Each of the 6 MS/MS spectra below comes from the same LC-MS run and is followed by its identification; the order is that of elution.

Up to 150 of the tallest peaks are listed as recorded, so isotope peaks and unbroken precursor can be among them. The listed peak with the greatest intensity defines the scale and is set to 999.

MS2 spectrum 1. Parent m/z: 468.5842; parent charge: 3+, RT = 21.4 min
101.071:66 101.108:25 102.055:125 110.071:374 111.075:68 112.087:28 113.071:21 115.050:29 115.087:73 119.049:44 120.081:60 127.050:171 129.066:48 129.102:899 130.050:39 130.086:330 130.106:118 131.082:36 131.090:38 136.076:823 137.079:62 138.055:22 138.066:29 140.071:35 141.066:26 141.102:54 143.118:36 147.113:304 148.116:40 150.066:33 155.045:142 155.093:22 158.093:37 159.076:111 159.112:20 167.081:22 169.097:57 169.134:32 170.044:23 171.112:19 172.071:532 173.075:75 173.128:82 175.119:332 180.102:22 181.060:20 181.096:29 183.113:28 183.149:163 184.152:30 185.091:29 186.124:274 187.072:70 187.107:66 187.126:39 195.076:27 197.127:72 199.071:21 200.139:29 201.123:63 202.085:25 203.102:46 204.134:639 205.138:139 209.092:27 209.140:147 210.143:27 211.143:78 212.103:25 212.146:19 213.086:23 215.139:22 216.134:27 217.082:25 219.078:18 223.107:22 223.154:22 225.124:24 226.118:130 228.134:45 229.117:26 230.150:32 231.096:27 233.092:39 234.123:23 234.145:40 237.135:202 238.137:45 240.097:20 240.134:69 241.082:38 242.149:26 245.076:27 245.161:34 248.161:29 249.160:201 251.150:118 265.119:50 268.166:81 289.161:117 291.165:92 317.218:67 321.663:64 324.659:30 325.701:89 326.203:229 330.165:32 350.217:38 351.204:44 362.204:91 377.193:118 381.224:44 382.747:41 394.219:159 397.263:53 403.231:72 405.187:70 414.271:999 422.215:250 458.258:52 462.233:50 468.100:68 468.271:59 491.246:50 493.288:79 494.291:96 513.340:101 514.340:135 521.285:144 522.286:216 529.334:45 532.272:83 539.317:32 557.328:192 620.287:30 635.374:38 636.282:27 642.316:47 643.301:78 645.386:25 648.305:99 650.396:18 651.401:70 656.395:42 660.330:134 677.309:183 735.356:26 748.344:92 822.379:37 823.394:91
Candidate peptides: {"KTDLVVAGEEAGSK": 0.90}
Share of listed intensity explained: 21%
Protein: DNA ligase (ligA, A0A0B6AHU1)
Peak assignments:
* 129.102 = y1-H2O
* 130.086 = y1-NH3
* 147.113 = y1
* 557.328 = b5
* 677.309 = y7
* 521.285 = y11-H2O²⁺
* 102.055 = Imm-E
* 130.106 = y1-H2O M+1
* 291.165 = y3
* 748.344 = y8
* 362.204 = y4
* 458.258 = b4
* 491.246 = y5
* 529.334 = a5
* 656.395 = b6
* 234.145 = y2
* 148.116 = y1 M+1
* 131.090 = y1-NH3 M+1
* 230.150 = b2
* 539.317 = b5-H2O
* 620.287 = y6
* 216.134 = y2-H2O
* 101.108 = a1

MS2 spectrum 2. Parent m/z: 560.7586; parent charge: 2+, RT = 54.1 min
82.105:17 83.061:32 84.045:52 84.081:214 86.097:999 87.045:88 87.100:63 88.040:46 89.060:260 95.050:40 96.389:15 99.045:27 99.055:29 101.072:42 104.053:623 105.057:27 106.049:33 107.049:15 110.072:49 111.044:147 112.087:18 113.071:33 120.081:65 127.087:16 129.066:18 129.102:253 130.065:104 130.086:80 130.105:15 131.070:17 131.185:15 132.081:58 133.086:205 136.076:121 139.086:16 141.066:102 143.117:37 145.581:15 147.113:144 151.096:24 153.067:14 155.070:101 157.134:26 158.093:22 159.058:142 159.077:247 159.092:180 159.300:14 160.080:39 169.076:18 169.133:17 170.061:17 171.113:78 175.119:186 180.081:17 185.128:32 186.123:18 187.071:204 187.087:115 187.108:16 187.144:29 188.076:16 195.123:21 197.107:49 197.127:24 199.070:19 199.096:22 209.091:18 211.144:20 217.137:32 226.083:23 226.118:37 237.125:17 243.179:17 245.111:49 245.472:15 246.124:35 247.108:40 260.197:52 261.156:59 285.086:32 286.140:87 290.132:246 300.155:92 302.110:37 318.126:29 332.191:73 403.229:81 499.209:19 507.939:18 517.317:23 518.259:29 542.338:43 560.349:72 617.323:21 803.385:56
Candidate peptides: {"MWDAVDVER": 0.98}
Share of listed intensity explained: 25%
Protein: Riboflavin biosynthesis protein RibD (ribD, A0A0B6AE32)
Peak assignments:
* 104.053 = Imm-M
* 290.132 = a2
* 175.119 = y1
* 159.092 = Imm-W
* 300.155 = y5-H2O²⁺
* 286.140 = int(DAV)
* 403.229 = y3
* 803.385 = y7
* 84.045 = Imm-E-H2O
* 88.040 = Imm-D
* 318.126 = b2
* 518.259 = y4
* 105.057 = Imm-M M+1
* 158.093 = y1-NH3
* 617.323 = y5
* 112.087 = Imm-R-NH3

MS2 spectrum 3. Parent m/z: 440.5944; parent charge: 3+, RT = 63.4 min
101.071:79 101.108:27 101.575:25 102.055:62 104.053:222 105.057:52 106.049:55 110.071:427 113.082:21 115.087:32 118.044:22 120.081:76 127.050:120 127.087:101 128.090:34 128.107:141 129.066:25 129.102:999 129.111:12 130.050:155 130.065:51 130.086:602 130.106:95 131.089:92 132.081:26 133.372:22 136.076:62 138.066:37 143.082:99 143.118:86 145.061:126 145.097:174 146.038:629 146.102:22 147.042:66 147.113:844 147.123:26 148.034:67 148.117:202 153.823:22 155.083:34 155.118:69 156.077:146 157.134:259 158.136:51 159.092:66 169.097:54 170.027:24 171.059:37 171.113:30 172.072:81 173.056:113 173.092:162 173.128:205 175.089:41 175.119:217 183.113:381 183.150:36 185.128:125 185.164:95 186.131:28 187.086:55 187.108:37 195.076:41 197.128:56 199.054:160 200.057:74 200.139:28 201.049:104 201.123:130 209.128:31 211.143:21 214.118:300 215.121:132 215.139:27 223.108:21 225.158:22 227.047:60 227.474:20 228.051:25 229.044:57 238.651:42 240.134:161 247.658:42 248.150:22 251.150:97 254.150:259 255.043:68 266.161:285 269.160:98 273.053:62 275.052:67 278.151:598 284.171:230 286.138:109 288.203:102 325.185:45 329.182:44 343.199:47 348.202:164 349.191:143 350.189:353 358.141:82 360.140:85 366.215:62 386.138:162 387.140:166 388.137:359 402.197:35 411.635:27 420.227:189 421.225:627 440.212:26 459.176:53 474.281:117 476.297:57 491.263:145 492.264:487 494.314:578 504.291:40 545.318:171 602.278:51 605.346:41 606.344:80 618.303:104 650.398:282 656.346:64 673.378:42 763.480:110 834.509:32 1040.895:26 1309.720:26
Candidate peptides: {"DGIVTAIGVPLHK": 0.99}
Share of listed intensity explained: 29%
Protein: Thioesterase domain-containing protein (BG04_1945, A0A0B6ANW4)
Peak assignments:
* 129.102 = y1-H2O
* 147.113 = y1
* 130.086 = y1-NH3
* 110.071 = Imm-H
* 266.161 = y2-H2O
* 650.398 = y6
* 254.150 = int(GVP)
* 284.171 = y2
* 148.117 = y1 M+1
* 348.202 = int(PLH)
* 145.061 = a2
* 173.056 = b2
* 763.480 = y7
* 286.138 = b3
* 131.089 = y1-NH3 M+1
* 476.297 = y4-H2O
* 343.199 = int(TAIG)
* 247.658 = y4²⁺
* 101.108 = Imm-K

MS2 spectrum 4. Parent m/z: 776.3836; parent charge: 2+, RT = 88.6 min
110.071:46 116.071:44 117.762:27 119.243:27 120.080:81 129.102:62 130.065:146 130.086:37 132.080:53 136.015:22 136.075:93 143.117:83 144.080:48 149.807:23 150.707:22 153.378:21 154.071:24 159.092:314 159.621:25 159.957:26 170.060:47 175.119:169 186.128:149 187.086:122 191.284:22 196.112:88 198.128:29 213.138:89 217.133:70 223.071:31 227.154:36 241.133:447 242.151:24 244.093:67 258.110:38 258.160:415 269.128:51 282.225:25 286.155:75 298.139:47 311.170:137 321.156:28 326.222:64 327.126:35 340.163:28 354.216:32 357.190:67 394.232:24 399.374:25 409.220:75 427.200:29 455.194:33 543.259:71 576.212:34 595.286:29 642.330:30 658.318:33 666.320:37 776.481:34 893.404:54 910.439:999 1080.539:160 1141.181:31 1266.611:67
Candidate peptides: {"WVADGIPFAGEAYR": 0.99}
Share of listed intensity explained: 52%
Protein: Poly(3-hydroxyalkanoate) polymerase subunit PhaC (phaC, A0A0B6AHH5)
Peak assignments:
* 910.439 = y8
* 258.160 = a2
* 159.092 = Imm-W
* 175.119 = y1
* 1080.539 = y10
* 136.075 = Imm-Y
* 120.080 = Imm-F
* 286.155 = b2
* 409.220 = y3
* 1266.611 = y12
* 244.093 = int(ADG)
* 357.190 = b3
* 893.404 = y8-NH3
* 258.110 = int(AGE)
* 666.320 = y6
* 642.330 = b6
* 595.286 = y5
* 321.156 = y2-NH3

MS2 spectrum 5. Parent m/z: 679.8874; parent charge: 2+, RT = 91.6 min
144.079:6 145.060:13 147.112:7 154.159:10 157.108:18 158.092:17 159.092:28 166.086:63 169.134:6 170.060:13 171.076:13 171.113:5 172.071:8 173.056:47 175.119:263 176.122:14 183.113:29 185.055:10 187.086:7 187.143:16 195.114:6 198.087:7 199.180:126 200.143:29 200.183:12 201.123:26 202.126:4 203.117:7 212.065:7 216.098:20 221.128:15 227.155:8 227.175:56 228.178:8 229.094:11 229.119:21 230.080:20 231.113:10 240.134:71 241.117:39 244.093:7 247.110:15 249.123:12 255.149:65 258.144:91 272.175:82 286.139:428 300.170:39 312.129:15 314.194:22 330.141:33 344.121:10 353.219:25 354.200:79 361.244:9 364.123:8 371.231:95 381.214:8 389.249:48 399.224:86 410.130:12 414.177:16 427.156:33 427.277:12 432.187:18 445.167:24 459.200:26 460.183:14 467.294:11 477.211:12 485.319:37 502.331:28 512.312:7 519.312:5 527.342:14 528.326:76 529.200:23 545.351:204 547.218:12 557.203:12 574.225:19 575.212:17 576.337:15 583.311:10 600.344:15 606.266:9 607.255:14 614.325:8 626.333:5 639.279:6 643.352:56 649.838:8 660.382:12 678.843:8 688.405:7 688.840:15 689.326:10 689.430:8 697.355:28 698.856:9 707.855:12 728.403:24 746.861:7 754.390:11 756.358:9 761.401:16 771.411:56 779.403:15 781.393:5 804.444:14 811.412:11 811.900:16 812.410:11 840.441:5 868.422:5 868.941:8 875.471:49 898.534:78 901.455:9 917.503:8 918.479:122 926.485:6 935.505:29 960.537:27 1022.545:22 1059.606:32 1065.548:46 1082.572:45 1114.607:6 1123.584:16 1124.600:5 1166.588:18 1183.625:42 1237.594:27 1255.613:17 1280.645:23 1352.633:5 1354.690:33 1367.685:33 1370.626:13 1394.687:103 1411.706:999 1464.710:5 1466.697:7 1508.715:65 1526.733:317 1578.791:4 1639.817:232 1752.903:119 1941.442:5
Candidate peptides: {"WLVGVDLGGTTIK": 0.90}
Share of listed intensity explained: 4%
Protein: Glucokinase (glcK, A0A0B6AI52)
Peak assignments:
* 272.175 = a2
* 300.170 = b2
* 1059.606 = y11
* 159.092 = Imm-W
* 960.537 = y10
* 576.337 = y6
* 804.444 = y8
* 361.244 = y3
* 689.430 = y7
* 147.112 = y1
* 519.312 = y5
Apparently also in the isolation window: GDILIDGGNTFFQDTIRR/3 at m/z 680.02, with b2 173.056, y1 175.119, b3 286.139, b4 399.224, b5 512.312, y4 545.351, y5 660.382, y7 935.505, y8 1082.572, y9 1183.625, y11 1354.690, y12 1411.706, y13 1526.733, y14 1639.817, y15 1752.903

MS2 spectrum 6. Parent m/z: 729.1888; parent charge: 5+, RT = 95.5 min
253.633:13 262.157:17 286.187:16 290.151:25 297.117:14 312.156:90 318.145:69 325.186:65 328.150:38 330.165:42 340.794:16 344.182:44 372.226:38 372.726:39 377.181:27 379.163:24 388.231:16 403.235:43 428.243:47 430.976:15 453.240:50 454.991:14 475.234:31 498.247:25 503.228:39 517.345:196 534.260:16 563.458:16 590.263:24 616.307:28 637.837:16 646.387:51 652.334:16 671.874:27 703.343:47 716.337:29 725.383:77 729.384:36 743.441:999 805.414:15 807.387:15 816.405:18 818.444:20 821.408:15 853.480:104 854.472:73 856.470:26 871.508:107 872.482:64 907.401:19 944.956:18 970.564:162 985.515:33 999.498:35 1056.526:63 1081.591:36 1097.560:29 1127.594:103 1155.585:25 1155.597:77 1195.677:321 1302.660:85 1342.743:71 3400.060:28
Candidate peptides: {"VTEILDKGMASPGYIFNLGHGVFPQVQPETLKR": 0.90}
Share of listed intensity explained: 65%
Protein: Uroporphyrinogen decarboxylase (hemE, A0A0B6AD31)
Peak assignments:
* 743.441 = y6
* 1195.677 = y10
* 517.345 = y4
* 970.564 = y8
* 871.508 = y7
* 853.480 = y7-H2O
* 312.156 = b3-H2O
* 854.472 = y7-NH3
* 1342.743 = y11
* 318.145 = int(PGY)
* 325.186 = int(PQV)
* 646.387 = y5
* 344.182 = int(TEI)
* 330.165 = b3
* 372.226 = y6²⁺
* 328.150 = int(PET)
* 1081.591 = y9-NH3
* 671.874 = y11²⁺
* 856.470 = b8
* 818.444 = y14²⁺
* 816.405 = b23³⁺
* 286.187 = y2-NH3

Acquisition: Origin (species): Priestia megaterium NBRC 15308 = ATCC 14581. Sample conditions: strain: NBRC 15308 (ATCC 14581). Protease for the digest: trypsin. Which instrument? Q Exactive.